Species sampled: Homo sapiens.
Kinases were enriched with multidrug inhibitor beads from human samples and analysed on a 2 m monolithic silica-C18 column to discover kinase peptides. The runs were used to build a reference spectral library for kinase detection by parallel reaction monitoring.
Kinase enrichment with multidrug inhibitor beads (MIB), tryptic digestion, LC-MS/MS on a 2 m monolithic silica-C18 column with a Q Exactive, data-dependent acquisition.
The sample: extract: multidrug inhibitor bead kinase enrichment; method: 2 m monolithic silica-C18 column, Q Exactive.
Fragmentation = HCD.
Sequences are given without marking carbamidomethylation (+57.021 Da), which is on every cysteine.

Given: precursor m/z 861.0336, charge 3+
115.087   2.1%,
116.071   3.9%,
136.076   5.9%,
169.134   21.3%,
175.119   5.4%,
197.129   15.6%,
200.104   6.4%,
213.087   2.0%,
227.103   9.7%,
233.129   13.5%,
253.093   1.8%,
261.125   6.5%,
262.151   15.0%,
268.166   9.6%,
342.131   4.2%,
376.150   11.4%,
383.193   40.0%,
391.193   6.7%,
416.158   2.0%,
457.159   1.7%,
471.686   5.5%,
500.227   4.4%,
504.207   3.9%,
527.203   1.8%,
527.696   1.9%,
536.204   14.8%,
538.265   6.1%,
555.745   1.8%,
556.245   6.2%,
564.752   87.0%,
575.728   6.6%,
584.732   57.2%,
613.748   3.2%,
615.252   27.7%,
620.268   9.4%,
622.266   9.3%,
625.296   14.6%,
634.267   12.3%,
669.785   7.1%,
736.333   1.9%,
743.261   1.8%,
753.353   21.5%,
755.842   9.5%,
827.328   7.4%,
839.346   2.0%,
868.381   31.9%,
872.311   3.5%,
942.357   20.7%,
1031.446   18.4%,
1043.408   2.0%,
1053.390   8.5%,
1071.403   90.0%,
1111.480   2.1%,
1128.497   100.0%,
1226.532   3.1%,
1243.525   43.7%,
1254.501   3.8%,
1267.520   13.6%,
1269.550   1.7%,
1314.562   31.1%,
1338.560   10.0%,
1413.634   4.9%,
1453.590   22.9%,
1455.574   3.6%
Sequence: AQYHDPDDEPVADPYDQSFESR
Certainty: high
Molecular formula: C111H153N29O43; Monoisotopic mass: 2580.0677 Da; Mass error: +4.4 ppm; Bond coverage: 18 of 21; Neutral mass: 2580.079 Da; Stretches of unproven order: A1-Q2, Y3-H4, P6-D7
Identified fragments:
  136.076 imm(Y)
  169.134 int. PV-CO
  175.119 y1
  197.129 int. PV
  200.104 b2
  213.087 int. DP
  227.103 int. EP
  253.093 int. HD
  261.125 y4-NH3 2+
  262.151 y2
  268.166 int. PVA
  342.131 int. DEP
  376.150 int. DPY
  383.193 int. PVAD
  391.193 y3
  416.158 int. YHD
  457.159 int. PDDE
  471.686 b8 2+
  500.227 b4
  504.207 int. PYDQ
  527.203 b9-H2O 2+
  527.696 b9-NH3 2+
  536.204 b9 2+
  538.265 y4
  555.745 y9-H2O 2+
  556.245 y9-NH3 2+
  564.752 y9 2+
  575.728 b10-H2O 2+
  584.732 b10 2+
  613.748 y10-NH3 2+
  615.252 b5
  622.266 y10 2+
  625.296 y5
  634.267 b11 2+
  669.785 b12 2+
  736.333 y6-NH3
  753.353 y6
  755.842 y13 2+
  827.328 b7
  868.381 y7
  942.357 b8
  1031.446 y8
  1043.408 a9
  1053.390 b9-H2O
  1071.403 b9
  1111.480 y9-NH3
  1128.497 y9
  1243.525 y10
  1267.520 b11
  1314.562 y11
  1338.560 b12
  1413.634 y12
  1453.590 b13